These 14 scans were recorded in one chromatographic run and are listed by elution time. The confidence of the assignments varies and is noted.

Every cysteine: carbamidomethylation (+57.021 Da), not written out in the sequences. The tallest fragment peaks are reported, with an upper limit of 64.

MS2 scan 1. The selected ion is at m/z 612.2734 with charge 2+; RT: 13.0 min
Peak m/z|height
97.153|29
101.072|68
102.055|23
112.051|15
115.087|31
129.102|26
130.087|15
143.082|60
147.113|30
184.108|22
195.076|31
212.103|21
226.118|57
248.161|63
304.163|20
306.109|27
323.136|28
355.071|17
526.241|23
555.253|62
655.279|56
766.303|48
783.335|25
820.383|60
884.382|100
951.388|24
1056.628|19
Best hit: NPQTQEM(ox)MTK
How sure: uncertain, 55%
Alternatives: NPQTQEMM(ox)TK - uncertain, 40%
Neutral mass: 1222.532 Da
Explained peaks, assuming the first: 101.072 (Q immonium), 102.055 (E immonium), 129.102 (y1-H2O), 130.087 (y1-NH3), 147.113 (y1), 184.108 (a2), 195.076 (b2-NH3), 212.103 (b2), 226.118 (int PQ), 248.161 (y2), 323.136 (b3-NH3), 526.241 (y4), 555.253 (y9(2+)), 655.279 (y5), 766.303 (y6-NH3), 783.335 (y6), 820.383 (y7-CH4SO), 884.382 (y7)

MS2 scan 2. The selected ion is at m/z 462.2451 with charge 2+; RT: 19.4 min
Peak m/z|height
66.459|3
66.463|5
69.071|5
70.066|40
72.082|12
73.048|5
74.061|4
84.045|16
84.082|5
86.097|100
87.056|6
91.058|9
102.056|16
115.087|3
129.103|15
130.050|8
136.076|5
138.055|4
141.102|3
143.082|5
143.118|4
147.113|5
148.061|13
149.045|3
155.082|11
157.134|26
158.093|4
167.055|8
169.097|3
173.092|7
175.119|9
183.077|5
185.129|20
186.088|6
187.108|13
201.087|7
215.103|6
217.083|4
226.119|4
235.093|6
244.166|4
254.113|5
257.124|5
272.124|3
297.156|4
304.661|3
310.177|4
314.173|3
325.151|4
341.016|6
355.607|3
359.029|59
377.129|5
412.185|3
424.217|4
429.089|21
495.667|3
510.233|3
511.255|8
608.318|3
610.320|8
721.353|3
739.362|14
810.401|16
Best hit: IAEVSNYK
How sure: secure, 99%
Mods: none | Elemental formula: C41H66N10O14 | Calculated monoisotopic mass: 922.4760 Da | Share of listed intensity explained: 45% | Neutral mass: 922.476 Da
Explained peaks: 72.082 (V immonium), 84.045 (E-H2O immonium), 84.082 (K-NH3 immonium), 86.097 (L/I immonium), 87.056 (N immonium), 102.056 (E immonium), 129.103 (y1-H2O), 136.076 (Y immonium), 147.113 (y1), 157.134 (a2), 185.129 (b2), 310.177 (y2), 314.173 (b3), 424.217 (y3), 511.255 (y4), 610.320 (y5), 721.353 (y6-H2O), 739.362 (y6), 810.401 (y7)

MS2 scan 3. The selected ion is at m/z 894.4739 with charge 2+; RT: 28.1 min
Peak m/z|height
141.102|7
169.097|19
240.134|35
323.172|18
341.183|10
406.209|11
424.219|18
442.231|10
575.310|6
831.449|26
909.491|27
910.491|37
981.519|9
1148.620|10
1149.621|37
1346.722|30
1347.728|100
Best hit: PAATTPTPAAPAPAQAQAR
How sure: probable, 90%
Mods: none | Elemental formula: C77H126N24O25 | Calculated monoisotopic mass: 1786.9326 Da | Share of listed intensity explained: 45% | Neutral mass: 1786.933 Da
Explained peaks: 141.102 (a2), 169.097 (b2), 240.134 (b3), 323.172 (b4-H2O), 341.183 (b4), 424.219 (b5-H2O), 442.231 (b5), 909.491 (y9), 1148.620 (y12), 1346.722 (y14)

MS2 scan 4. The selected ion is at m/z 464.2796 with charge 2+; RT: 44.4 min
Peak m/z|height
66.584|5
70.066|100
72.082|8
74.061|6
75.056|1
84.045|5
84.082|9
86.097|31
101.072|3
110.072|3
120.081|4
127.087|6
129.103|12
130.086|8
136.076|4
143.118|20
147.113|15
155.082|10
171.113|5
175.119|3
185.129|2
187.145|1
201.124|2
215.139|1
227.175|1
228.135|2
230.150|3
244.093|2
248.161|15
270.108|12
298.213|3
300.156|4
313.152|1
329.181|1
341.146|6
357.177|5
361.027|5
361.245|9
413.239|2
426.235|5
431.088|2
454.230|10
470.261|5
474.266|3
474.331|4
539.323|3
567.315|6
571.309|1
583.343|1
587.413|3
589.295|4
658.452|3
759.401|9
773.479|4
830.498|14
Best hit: PGDALILTK
How sure: secure, 99%
Mods: none | Elemental formula: C42H74N10O13 | Calculated monoisotopic mass: 926.5437 Da | Share of listed intensity explained: 77% | Neutral mass: 926.545 Da
Explained peaks: 70.066 (P immonium), 74.061 (T immonium), 84.082 (K-NH3 immonium), 86.097 (L/I immonium), 127.087 (a2), 129.103 (y1-H2O), 130.086 (y1-NH3), 147.113 (y1), 155.082 (b2), 185.129 (int AL), 187.145 (int LT-CO), 215.139 (int LT), 227.175 (int LI), 230.150 (y2-H2O), 244.093 (int GDA), 248.161 (y2), 270.108 (b3), 298.213 (int ALI), 300.156 (int DAL), 313.152 (a4), 341.146 (b4), 357.177 (int GDAL), 361.245 (y3), 413.239 (int DALI), 426.235 (a5), 454.230 (b5), 474.331 (y4), 539.323 (a6), 567.315 (b6), 587.413 (y5), 658.452 (y6), 773.479 (y7), 830.498 (y8)

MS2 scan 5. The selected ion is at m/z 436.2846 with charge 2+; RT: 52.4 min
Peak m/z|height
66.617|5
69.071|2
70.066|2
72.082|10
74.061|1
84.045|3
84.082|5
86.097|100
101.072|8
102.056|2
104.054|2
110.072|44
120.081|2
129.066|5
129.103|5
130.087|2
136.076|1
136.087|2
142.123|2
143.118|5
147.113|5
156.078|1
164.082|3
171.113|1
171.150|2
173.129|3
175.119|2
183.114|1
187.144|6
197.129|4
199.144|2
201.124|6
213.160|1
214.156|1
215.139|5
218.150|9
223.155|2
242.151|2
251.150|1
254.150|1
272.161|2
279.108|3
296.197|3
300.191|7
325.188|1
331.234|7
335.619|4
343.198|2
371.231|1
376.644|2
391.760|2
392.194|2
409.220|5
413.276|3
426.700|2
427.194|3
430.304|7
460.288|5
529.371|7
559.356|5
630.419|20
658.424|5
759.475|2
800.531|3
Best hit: AGITVVLAK
How sure: secure, 99%
Mods: none | Elemental formula: C40H74N10O11 | Calculated monoisotopic mass: 870.5539 Da | Share of listed intensity explained: 67% | Neutral mass: 870.555 Da
Explained peaks: 72.082 (V immonium), 74.061 (T immonium), 84.082 (K-NH3 immonium), 86.097 (L/I immonium), 101.072 (a2), 129.066 (b2), 129.103 (y1-H2O), 130.087 (y1-NH3), 143.118 (int GI-CO), 147.113 (y1), 171.113 (int GI), 171.150 (int VV-CO), 187.144 (int IT-CO), 197.129 (int IT-H2O), 199.144 (int VV), 201.124 (y2-NH3), 213.160 (int VL), 214.156 (a3), 215.139 (int IT), 218.150 (y2), 242.151 (b3), 254.150 (int GIT-H2O), 272.161 (int GIT), 300.191 (int TVV), 325.188 (b4-H2O), 331.234 (y3), 343.198 (b4), 371.231 (int GITV), 391.760 (y8-H2O(2+)), 413.276 (y4-NH3), 430.304 (y4), 529.371 (y5), 630.419 (y6), 800.531 (y8)

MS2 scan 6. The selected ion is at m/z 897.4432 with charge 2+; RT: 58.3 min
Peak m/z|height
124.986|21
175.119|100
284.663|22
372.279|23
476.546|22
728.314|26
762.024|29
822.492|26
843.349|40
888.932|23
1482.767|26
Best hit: PMPMRDDEVNAILHR
How sure: probable, 90%
Mods: none | Elemental formula: C75H124N24O23S2 | Calculated monoisotopic mass: 1792.8713 Da | Share of listed intensity explained: 60% | Neutral mass: 1792.872 Da
Explained peaks: 175.119 (y1), 728.314 (b6), 822.492 (y7), 843.349 (b7), 888.932 (prec-NH3(2+))

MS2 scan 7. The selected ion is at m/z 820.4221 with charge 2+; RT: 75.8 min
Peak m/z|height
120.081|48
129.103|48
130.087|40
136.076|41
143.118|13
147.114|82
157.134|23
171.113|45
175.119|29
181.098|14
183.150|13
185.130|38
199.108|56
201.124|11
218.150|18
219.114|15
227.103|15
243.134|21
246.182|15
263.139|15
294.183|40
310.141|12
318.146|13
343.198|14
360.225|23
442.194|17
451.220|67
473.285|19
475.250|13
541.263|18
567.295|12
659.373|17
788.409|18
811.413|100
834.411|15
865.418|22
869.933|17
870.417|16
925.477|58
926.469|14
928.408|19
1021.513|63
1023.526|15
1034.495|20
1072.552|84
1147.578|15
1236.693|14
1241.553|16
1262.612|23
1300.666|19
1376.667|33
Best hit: EPIEVFHEALDNVK
How sure: secure, 99%
Mods: none | Elemental formula: C74H114N18O24 | Calculated monoisotopic mass: 1638.8253 Da | Share of listed intensity explained: 63% | Neutral mass: 1638.830 Da
Explained peaks: 120.081 (F immonium), 129.103 (y1-H2O), 130.087 (y1-NH3), 147.114 (y1), 157.134 (int AL-CO), 185.130 (int AL), 199.108 (a2), 227.103 (b2), 243.134 (int IE), 246.182 (y2), 343.198 (y3-NH3), 360.225 (y3), 451.220 (b4-H2O), 475.250 (y4), 659.373 (y6), 788.409 (y7), 811.413 (prec-H2O(2+)), 834.411 (b7-H2O), 925.477 (y8), 1034.495 (b9-H2O), 1072.552 (y9), 1147.578 (b10-H2O), 1262.612 (b11-H2O), 1300.666 (y11), 1376.667 (b12-H2O)

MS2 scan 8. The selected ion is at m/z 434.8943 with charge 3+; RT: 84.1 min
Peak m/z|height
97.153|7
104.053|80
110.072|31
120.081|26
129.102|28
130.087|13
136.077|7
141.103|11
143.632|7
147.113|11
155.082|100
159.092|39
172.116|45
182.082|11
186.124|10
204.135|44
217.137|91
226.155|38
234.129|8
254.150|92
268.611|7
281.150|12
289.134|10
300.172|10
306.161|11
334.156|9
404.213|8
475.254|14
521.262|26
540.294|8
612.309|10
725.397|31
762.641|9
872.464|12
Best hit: MLWFLHAAEGK
How sure: secure, 99%
Mods: none | Elemental formula: C62H91N15O14S | Calculated monoisotopic mass: 1301.6591 Da | Share of listed intensity explained: 58% | Neutral mass: 1301.661 Da
Explained peaks: 104.053 (M immonium), 110.072 (H immonium), 120.081 (F immonium), 129.102 (y1-H2O), 130.087 (y1-NH3), 147.113 (y1), 159.092 (W immonium), 186.124 (y2-H2O), 204.135 (y2), 217.137 (a2), 300.172 (int LW), 306.161 (int WF-CO), 334.156 (int WF), 404.213 (y4), 475.254 (y5), 521.262 (y9-NH3(2+)), 612.309 (y6), 725.397 (y7), 872.464 (y8)

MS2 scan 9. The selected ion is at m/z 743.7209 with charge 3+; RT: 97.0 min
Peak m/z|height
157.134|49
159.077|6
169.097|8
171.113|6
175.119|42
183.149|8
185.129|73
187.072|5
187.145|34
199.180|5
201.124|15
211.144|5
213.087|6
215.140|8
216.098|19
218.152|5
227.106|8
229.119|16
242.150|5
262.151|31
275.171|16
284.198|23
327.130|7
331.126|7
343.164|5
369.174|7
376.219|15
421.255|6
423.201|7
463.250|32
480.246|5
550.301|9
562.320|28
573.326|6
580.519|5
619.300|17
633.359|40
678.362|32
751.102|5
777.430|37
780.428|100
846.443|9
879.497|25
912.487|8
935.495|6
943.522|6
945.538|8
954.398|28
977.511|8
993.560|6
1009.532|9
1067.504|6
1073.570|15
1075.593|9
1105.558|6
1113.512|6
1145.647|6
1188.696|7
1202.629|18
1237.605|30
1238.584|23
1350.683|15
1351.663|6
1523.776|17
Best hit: AIVPSHTPFDGDLVFAVSTGAK
How sure: secure, 99%
Mods: none | Elemental formula: C102H157N25O31 | Calculated monoisotopic mass: 2228.1477 Da | Share of listed intensity explained: 51% | Neutral mass: 2228.141 Da
Explained peaks: 157.134 (a2), 159.077 (int TG), 171.113 (int AV), 185.129 (b2), 201.124 (y2-NH3), 218.152 (y2), 229.119 (int DL), 275.171 (y3), 284.198 (b3), 376.219 (y4), 423.201 (int PSHT), 463.250 (y5), 562.320 (y6), 619.300 (b12(2+)), 633.359 (y7), 780.428 (y8), 879.497 (y9), 1237.605 (b12), 1350.683 (b13), 1523.776 (y15)

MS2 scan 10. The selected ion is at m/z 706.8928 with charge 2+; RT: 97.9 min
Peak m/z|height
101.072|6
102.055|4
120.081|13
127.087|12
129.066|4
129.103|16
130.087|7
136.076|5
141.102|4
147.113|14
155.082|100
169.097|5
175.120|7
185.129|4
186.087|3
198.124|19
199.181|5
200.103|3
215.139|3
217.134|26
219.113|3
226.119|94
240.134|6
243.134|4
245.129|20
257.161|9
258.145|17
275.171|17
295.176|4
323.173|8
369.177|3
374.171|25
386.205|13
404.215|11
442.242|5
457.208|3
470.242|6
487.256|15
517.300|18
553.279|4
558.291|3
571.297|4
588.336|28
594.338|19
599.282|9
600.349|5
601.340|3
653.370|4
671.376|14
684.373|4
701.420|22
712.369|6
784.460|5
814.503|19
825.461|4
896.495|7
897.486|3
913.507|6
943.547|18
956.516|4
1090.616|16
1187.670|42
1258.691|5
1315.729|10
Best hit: PGAPFELLALEQK
How sure: secure, 99%
Mods: none | Elemental formula: C66H105N15O19 | Calculated monoisotopic mass: 1411.7711 Da | Share of listed intensity explained: 88% | Neutral mass: 1411.771 Da
Explained peaks: 101.072 (Q immonium), 102.055 (E immonium), 120.081 (F immonium), 127.087 (a2), 129.066 (int GA), 129.103 (y1-H2O), 130.087 (y1-NH3), 141.102 (int AP-CO), 147.113 (y1), 155.082 (b2), 169.097 (int AP), 185.129 (int LA), 198.124 (a3), 215.139 (int EL-CO), 217.134 (int PF-CO), 226.119 (b3), 243.134 (int EL), 245.129 (int PF), 257.161 (y2-H2O), 258.145 (y2-NH3), 275.171 (y2), 295.176 (a4), 323.173 (b4), 374.171 (int PFE), 386.205 (y3-H2O), 404.215 (y3), 470.242 (b5), 487.256 (int PFEL), 517.300 (y4), 588.336 (y5), 594.338 (y10(2+)), 599.282 (b6), 671.376 (int PFELLA), 684.373 (a7), 701.420 (y6), 712.369 (b7), 814.503 (y7), 896.495 (b9), 943.547 (y8), 1090.616 (y9), 1187.670 (y10), 1315.729 (y12)

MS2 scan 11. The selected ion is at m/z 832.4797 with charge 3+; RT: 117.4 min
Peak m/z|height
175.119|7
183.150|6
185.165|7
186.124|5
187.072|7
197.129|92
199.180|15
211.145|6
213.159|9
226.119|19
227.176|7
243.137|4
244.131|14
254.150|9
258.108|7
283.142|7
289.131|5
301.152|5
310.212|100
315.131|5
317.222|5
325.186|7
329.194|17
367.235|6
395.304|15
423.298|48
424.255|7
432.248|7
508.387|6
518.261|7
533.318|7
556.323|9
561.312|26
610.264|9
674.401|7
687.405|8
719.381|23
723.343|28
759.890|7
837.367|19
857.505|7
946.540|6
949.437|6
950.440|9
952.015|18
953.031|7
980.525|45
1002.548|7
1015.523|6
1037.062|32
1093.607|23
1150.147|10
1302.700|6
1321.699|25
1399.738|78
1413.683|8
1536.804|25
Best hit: PVLLLGPVAVHPTAQGEGLGGLLMR
How sure: probable, 90%
Mods: none | Elemental formula: C113H191N31O30S | Calculated monoisotopic mass: 2494.4094 Da | Share of listed intensity explained: 66% | Neutral mass: 2494.417 Da
Explained peaks: 175.119 (y1), 185.165 (int VL-CO), 187.072 (int GE), 197.129 (b2), 199.180 (int LL-CO), 213.159 (int VL), 227.176 (int LL), 254.150 (int GPV), 283.142 (int TAQ-H2O), 289.131 (y2-NH3), 301.152 (int TAQ), 310.212 (b3), 315.131 (int QGE), 325.186 (int GPVA), 367.235 (int LGPV), 395.304 (a4), 423.298 (b4), 674.401 (b14-H2O(2+)), 759.890 (y15-H2O(2+)), 952.015 (y19(2+)), 980.525 (y20(2+)), 1002.548 (y10), 1037.062 (y21(2+)), 1093.607 (y22(2+)), 1150.147 (y23(2+)), 1302.700 (y13), 1399.738 (y14), 1536.804 (y15)

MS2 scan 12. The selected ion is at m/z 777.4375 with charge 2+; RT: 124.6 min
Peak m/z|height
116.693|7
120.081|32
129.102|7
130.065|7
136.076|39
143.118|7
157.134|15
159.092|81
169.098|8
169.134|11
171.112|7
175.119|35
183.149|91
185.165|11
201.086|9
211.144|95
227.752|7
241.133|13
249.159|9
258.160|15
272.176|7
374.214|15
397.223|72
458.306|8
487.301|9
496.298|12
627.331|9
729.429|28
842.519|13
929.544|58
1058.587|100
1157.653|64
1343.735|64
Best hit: PLWVESLELLGAAR
How sure: secure, 99%
Mods: none | Elemental formula: C72H116N18O20 | Calculated monoisotopic mass: 1552.8613 Da | Share of listed intensity explained: 78% | Neutral mass: 1552.860 Da
Explained peaks: 143.118 (int LG-CO), 159.092 (W immonium), 171.112 (int LG), 175.119 (y1), 183.149 (a2), 211.144 (b2), 374.214 (y4), 397.223 (b3), 487.301 (y5), 496.298 (b4), 729.429 (y7), 842.519 (y8), 929.544 (y9), 1058.587 (y10), 1157.653 (y11), 1343.735 (y12)

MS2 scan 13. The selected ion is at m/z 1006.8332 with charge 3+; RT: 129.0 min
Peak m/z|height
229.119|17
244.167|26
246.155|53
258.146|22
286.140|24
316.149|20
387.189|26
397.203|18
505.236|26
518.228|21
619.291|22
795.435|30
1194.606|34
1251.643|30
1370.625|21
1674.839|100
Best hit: SAVEMLSAAYALHPGFAEAEILELGSDAR
How sure: probable, 90%
Mods: none | Elemental formula: C133H208N34O44S | Calculated monoisotopic mass: 3017.4804 Da | Share of listed intensity explained: 61% | Neutral mass: 3017.478 Da
Explained peaks: 229.119 (int VE), 246.155 (y2), 258.146 (b3), 387.189 (b4), 505.236 (y5), 518.228 (b5), 1194.606 (y23(2+)), 1674.839 (y16)

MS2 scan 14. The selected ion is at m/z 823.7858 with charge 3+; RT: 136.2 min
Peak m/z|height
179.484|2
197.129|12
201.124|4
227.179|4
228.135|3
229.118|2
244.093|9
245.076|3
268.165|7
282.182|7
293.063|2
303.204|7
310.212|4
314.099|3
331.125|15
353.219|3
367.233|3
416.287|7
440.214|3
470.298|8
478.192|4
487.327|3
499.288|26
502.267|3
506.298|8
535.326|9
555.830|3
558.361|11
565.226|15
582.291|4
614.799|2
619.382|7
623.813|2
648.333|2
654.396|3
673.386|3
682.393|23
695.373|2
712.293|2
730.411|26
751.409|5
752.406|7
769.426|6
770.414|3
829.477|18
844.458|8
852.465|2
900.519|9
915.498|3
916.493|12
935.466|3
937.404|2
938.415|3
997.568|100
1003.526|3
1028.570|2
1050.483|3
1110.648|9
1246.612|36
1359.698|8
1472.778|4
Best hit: PVIGPAFSFSQDILPAVGDAALGVK
How sure: secure, 99%
Mods: none | Elemental formula: C115H181N27O33 | Calculated monoisotopic mass: 2468.3315 Da | Share of listed intensity explained: 80% | Neutral mass: 2468.336 Da
Explained peaks: 197.129 (b2), 201.124 (int DI-CO), 228.135 (int AVG), 229.118 (int DI), 244.093 (int QD), 268.165 (int IGP), 282.182 (int LPA), 303.204 (y3), 310.212 (b3), 331.125 (int SQD), 367.233 (b4), 416.287 (y4), 440.214 (int PAVGD), 470.298 (y5-NH3), 478.192 (int FSQD), 487.327 (y5), 499.288 (y11(2+)), 535.326 (b6), 555.830 (y12(2+)), 558.361 (y6), 654.396 (a7), 673.386 (y7), 682.393 (b7), 730.411 (y8), 751.409 (b8-H2O), 769.426 (b8), 829.477 (y9), 900.519 (y10), 916.493 (b9), 997.568 (y11), 1003.526 (b10), 1110.648 (y12), 1246.612 (b12), 1359.698 (b13), 1472.778 (b14)

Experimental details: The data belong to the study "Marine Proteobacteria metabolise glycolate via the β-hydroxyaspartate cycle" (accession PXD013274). The sample is from Paracoccus denitrificans PD1222. The study asks how marine Proteobacteria assimilate glyoxylate derived from glycolate, and proposes the β-hydroxyaspartate cycle. The proteome of Paracoccus denitrificans grown on glycolate was compared with growth on succinate, with four replicate cultures per carbon source. Conditions of this sample: strain: PD1222; material: cells; time: mid-exponential phase; extract: SDS lysate, tryptic peptides (SP3). Protein digestion was performed with trypsin. The data come from Q Exactive.